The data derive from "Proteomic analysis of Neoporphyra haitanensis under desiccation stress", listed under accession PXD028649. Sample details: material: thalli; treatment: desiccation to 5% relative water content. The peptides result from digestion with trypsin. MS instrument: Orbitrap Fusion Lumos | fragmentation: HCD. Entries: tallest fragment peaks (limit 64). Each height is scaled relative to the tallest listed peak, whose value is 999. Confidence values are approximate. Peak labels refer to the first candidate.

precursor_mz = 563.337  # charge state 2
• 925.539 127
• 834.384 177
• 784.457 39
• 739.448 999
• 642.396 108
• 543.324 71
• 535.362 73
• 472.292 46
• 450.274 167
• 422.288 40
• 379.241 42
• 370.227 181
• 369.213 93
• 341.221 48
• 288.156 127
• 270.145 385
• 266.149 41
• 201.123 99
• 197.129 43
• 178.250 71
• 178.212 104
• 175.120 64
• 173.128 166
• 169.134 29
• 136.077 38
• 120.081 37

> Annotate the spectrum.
{"175.120": "y1 +R", "472.292": "y4 +PTV", "543.324": "y5 +A", "642.396": "y6 +V", "739.448": "y7 +P", "370.227": "y7²⁺", "925.539": "y9 +SV", "201.123": "b2 +SL", "288.156": "b3 +S", "270.145": "b3-H2O", "369.213": "b4-H2O", "173.128": "a2", "169.134": "int. VP-CO", "197.129": "int. VP"}

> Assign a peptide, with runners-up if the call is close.
1. SLSVPVAPTVR (confidence 0.99)

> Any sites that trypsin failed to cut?
None.